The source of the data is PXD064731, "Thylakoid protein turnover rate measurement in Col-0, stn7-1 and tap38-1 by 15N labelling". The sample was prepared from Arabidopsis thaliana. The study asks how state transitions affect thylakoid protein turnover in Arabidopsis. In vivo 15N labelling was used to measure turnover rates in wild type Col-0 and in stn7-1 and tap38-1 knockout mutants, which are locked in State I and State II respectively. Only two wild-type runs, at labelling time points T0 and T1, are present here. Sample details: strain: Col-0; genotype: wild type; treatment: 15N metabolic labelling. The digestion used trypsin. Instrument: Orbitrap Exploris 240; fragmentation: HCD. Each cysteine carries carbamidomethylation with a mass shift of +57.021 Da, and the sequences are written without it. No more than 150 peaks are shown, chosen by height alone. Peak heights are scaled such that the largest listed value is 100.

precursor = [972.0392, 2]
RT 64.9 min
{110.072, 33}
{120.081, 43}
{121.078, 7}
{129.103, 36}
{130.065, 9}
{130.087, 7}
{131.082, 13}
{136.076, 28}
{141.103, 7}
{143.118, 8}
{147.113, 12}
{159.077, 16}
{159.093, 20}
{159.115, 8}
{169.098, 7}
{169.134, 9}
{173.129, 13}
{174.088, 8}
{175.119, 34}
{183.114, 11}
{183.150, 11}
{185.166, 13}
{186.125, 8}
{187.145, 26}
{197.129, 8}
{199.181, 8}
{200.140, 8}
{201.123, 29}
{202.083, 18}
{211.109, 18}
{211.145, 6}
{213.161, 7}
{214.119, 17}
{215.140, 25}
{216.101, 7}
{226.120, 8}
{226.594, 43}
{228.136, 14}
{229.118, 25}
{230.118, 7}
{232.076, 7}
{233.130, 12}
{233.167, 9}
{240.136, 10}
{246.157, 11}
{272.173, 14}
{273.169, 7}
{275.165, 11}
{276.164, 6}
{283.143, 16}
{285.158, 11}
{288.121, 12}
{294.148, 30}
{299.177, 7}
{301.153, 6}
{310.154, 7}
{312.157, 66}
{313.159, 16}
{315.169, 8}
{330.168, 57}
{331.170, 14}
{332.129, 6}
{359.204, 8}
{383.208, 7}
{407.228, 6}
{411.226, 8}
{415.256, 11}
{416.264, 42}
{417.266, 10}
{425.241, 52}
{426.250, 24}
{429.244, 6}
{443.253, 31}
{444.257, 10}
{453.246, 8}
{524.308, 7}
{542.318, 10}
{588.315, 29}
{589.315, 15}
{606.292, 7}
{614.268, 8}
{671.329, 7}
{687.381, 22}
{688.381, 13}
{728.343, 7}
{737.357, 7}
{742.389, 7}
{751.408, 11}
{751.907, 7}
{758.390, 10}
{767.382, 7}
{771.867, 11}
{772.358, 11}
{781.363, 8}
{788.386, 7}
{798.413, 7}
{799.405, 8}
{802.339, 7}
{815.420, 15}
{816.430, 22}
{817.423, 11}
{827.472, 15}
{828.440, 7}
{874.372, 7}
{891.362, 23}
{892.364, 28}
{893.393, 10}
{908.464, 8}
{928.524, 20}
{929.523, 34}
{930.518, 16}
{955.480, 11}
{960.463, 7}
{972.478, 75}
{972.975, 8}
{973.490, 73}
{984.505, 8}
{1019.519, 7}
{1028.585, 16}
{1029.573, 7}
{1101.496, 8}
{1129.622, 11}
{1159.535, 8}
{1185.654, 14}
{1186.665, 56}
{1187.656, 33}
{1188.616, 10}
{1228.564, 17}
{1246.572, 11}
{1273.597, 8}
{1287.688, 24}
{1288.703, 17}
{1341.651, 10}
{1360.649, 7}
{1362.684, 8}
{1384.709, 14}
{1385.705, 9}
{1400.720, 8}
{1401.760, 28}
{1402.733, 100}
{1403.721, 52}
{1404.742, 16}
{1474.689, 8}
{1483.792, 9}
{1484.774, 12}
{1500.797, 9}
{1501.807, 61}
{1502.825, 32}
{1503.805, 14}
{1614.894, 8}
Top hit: EVTIVNTGTVLQ[+0.9840]VGDGIAR, probability 99%
PTMs: deamidation on Q12; Molecular formula: C83H143N23O30; Precursor mass error: +13.7 ppm; Explained intensity: 33%; From protein: ATP synthase subunit alpha, chloroplastic (atpA, P56757); Location: 23-41; Protein's organism: Arabidopsis thaliana; Residues whose order the peaks leave open: E1-V2, G14-D15, G16-I17
Identified fragments:
b3-H2O: 312.157
b3: 330.168
y12: 1186.665
b4-H2O: 425.241
y4: 416.264
y1: 175.119
y9: 929.523
b4: 443.253
a2: 201.123
y6: 588.315
y14: 1401.760
b2: 229.118
y13: 1287.688
y8: 816.430
y7: 687.381
b2-H2O: 211.109
y13 M+1: 1288.703
b3-H2O M+1: 313.159
y10: 1028.585
y9 M+1: 930.518
y6 M+1: 589.315
y14-NH3: 1384.709
b3 M+1: 331.170
y7 M+1: 688.381
y2: 246.157
a4: 415.256
y11: 1129.622
b5: 542.318
y4 M+1: 417.266
b4 M+1: 444.257
y15: 1500.797
y14-NH3 M+1: 1385.705
y15-NH3: 1483.792
internal VNT: 315.169
y8-NH3: 799.405
b5-H2O: 524.308
y15-NH3(2+): 742.389
y8-H2O: 798.413